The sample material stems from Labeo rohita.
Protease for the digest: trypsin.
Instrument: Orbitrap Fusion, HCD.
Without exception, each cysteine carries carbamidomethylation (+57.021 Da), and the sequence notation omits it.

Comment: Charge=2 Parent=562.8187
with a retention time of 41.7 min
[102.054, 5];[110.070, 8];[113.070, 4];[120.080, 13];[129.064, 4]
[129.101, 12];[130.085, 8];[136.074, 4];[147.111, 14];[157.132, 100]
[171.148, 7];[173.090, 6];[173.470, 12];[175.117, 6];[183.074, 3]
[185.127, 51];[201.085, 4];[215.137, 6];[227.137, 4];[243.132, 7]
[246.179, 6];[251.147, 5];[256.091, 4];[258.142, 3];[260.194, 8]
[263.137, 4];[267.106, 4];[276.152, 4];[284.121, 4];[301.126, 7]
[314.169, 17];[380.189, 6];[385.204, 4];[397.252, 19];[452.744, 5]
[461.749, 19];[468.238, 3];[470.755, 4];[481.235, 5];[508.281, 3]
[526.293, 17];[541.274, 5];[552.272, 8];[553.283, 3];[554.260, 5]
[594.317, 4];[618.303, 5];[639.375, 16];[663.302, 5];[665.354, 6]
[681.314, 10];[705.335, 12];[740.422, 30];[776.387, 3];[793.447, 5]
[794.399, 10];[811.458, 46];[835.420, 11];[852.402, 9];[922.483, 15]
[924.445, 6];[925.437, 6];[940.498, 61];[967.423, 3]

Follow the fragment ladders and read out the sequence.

Neutral precursor mass: 1123.623 Da, from m/z 562.8187 at charge 2+.

The y series goes from the C-terminus, and its starting value is water plus a proton (19.018):
y1 147.111: +128.093 = K
y2 260.194: +113.083 = L/I
y3 397.252: +137.058 = H
y4 526.293: +129.041 = E
y5 639.375: +113.082 = L/I
y6 740.422: +101.047 = T
y7 811.458: +71.036 = A
y8 940.498: +129.040 = E
Difference between MH+ and the last y ion: 184.13 = a gap that could be A + L/I

b fragments, read from the N-terminus, starting with one proton (1.007):
b2 185.127: +184.120 = a gap that could be A + L/I
b3 314.169: +129.042 = E
b4 385.204: +71.035 = A

Reading, N- to C-terminus: [184.120]EATLEHLK (unresolved stretches are given as masses). Mass does not tell L from I, so L stands for either.

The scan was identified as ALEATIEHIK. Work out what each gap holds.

184.120: AL, 184.121 by calculation
Whole peptide: calculated 1123.624 Da, measured 1123.623.

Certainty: 0.99
Interpreted peaks: 102.054 (imm E), 110.070 (imm H), 129.101 (y1-H2O+), 130.085 (y1-NH3+), 147.111 (y1+), 157.132 (a2+), 173.090 (AT internal), 183.074 (EA-H2O internal), 185.127 (b2+), 201.085 (EA internal), 215.137 (TI internal), 243.132 (LE internal), 251.147 (HI internal), 260.194 (y2+), 267.106 (EH internal), 314.169 (b3+), 380.189 (IEH internal), 385.204 (b4+), 397.252 (y3+), 461.749 (y8-H2O++), 468.238 (b5-H2O+), 470.755 (y8++), 481.235 (TIEH internal), 508.281 (y4-H2O+), 526.293 (y4+), 639.375 (y5+), 740.422 (y6+), 793.447 (y7-H2O+), 811.458 (y7+), 922.483 (y8-H2O+), 940.498 (y8+)